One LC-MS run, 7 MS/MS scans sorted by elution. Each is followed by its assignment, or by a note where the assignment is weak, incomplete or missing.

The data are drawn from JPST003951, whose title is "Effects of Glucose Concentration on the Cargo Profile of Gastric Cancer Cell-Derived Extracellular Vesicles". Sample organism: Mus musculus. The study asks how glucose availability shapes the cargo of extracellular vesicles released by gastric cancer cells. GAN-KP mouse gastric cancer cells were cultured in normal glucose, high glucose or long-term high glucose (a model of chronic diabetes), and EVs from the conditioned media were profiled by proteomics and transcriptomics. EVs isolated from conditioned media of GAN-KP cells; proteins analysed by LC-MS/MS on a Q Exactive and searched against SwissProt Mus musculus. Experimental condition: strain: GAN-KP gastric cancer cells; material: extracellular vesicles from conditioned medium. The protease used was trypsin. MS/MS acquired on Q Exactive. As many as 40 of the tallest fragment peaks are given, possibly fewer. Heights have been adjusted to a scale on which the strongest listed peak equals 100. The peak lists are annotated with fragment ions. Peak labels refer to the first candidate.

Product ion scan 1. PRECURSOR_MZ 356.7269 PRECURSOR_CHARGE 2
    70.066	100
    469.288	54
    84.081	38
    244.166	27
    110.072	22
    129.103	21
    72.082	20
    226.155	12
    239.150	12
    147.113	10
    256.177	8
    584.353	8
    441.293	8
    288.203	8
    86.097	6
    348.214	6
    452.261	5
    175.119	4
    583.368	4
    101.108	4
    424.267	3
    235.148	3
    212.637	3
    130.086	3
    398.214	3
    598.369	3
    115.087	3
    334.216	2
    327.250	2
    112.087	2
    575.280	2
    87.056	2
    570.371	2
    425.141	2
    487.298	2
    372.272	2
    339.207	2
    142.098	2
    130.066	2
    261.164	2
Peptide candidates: no peptide assigned
Precursor neutral mass: 711.439 Da

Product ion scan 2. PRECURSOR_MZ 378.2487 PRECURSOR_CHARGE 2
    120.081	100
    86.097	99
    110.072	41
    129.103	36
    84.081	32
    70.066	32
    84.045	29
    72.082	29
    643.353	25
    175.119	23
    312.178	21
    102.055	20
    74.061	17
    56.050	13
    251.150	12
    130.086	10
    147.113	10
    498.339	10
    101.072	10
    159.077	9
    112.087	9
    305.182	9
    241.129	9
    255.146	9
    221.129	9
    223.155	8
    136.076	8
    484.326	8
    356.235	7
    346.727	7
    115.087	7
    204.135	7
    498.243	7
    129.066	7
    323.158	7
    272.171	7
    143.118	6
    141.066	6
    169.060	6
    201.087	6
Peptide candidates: no peptide assigned
Precursor neutral mass: 754.483 Da

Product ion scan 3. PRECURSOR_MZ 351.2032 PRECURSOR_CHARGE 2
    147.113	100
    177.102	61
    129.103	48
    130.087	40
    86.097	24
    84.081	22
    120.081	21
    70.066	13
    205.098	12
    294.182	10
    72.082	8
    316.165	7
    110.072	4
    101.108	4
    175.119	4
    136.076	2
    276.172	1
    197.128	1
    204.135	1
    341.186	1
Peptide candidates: no peptide assigned
Precursor neutral mass: 700.392 Da

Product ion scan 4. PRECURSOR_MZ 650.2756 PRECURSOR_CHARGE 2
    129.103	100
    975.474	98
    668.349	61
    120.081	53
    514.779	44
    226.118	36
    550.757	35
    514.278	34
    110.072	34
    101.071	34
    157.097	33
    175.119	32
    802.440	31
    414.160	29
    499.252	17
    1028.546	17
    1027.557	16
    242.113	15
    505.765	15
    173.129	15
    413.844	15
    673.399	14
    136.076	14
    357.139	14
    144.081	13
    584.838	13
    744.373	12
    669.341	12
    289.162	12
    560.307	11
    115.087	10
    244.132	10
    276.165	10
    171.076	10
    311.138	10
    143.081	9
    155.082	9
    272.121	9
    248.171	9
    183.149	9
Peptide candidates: no confident match
Precursor neutral mass: 1298.537 Da

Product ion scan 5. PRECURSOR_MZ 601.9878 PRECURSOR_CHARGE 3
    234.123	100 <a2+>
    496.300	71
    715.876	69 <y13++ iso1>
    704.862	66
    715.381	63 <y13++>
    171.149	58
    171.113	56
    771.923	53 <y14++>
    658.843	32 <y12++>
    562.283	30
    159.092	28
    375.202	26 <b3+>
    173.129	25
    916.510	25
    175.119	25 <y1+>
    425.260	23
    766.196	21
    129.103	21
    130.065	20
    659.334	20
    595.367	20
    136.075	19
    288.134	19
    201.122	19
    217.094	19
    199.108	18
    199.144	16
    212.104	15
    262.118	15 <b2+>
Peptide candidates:
  NFILDQTNVSAAAQRR: high
Formula: C76H126N26O25
Cleavages seen: 4 of 15
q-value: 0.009
Protein: Heterogeneous nuclear ribonucleoprotein U (Hnrnpu, Q8VEK3)
Residues: 552-567
Precursor neutral mass: 1802.942 Da

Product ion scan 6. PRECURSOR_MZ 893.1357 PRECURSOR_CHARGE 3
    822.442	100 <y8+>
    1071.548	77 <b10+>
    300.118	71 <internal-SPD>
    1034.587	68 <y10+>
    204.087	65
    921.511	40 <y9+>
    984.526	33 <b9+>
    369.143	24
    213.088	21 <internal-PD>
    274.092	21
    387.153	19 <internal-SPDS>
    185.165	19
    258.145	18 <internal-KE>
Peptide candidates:
  TGPMKEINLSPDSSSVIVSGLM(ox)VATK: low
Precursor neutral mass: 2676.385 Da

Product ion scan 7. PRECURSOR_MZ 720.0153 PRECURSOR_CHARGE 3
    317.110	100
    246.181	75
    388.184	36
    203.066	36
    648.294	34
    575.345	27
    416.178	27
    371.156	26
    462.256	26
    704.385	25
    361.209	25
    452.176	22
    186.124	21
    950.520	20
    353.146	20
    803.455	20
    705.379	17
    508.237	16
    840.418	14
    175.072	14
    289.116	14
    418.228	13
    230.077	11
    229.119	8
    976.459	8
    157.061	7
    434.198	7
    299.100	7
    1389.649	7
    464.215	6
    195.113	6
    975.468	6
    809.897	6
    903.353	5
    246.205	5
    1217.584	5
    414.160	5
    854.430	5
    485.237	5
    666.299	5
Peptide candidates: not identified
Precursor neutral mass: 2157.024 Da